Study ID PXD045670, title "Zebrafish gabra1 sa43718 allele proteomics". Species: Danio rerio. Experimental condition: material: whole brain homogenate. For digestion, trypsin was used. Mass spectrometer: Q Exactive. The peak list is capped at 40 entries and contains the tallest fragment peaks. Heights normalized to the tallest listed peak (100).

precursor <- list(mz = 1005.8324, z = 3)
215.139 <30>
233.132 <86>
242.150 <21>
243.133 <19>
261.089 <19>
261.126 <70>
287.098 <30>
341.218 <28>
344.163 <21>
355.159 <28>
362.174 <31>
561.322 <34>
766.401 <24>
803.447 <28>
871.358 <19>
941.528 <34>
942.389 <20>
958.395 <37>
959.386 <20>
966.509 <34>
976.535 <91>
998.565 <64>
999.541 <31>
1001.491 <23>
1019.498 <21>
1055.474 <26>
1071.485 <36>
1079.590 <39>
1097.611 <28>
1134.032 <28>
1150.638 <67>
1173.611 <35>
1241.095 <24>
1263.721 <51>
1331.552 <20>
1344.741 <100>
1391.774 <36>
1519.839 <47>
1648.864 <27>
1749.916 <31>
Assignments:
* 766.401 = y_6
* 976.535 = y_8
* 1344.741 = y_12
* 871.358 = b_8
* 942.389 = b_9
* 1055.474 = b_10
* 1331.552 = b_12
* 341.218 = int(LNL)
Possible sequences:
  HLESMSDAAIM(ox)ELNLPTGIPIVYELDK	likely, 80%
  HLESM(ox)SDAAIMELNLPTGIPIVYELDK	unlikely, 5%
Positional isomers that this scan does not fully resolve.
From protein: Phosphoglycerate mutase (pgam2, Q7T3G4) | Observed mass: 3014.475 Da
Likely interfering peptide: M(ox)ITEGAQLALYEILEATK (2+, m/z 1005.53): b_2 261.126, b_3 362.174, y_5 561.322, y_7 803.447, y_8 966.509, y_9 1079.590, y_10 1150.638, y_11 1263.721, y_12 1391.774, y_14 1519.839, y_15 1648.864, y_16 1749.916